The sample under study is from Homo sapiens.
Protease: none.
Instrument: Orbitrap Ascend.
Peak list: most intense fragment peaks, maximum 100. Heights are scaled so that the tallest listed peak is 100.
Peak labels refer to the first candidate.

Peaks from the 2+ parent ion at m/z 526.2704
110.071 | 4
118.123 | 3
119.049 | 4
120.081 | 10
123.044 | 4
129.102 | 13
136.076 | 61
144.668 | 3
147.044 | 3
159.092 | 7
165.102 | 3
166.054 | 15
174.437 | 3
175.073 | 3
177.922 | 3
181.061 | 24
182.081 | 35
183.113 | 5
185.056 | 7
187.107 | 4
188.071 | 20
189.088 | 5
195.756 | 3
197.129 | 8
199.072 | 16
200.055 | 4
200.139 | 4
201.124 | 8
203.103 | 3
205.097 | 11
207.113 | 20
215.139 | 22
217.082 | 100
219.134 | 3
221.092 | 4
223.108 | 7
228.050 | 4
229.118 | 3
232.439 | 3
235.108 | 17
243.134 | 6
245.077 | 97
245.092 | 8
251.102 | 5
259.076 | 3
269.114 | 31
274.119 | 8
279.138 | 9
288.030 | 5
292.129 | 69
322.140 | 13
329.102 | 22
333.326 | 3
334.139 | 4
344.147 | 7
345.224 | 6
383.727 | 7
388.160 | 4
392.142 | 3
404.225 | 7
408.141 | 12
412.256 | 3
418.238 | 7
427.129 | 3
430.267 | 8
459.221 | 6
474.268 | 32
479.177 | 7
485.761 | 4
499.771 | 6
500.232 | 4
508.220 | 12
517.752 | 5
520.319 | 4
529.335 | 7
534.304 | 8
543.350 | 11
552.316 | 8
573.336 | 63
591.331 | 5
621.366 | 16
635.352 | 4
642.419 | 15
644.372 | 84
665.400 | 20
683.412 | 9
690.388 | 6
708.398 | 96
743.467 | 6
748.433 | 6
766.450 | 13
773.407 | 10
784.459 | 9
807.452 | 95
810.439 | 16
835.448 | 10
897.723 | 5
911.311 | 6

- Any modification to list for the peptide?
  Yes, record oxidation on M9.

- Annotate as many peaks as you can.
  166.054  y1
279.138  y2
520.319  y4
621.366  y5
708.398  y6
245.077  b2
344.147  b3
773.407  b7
215.139  y2-CH4SO
690.388  y6-H2O
743.467  y7-CH4SO
217.082  a2
430.267  int STKI

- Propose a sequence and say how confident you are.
  DEVSTKILM(ox) (prob. 0.99)

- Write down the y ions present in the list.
  y1, y2, y4, y5 and y6.

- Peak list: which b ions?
  b2, b3 and b7.

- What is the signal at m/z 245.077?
  Peak m/z 245.077 -> b2: the first 2 residues (DE), charge 1+.

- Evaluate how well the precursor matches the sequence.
  m/z calculated: 526.2706. Resulting error: -0.4 ppm.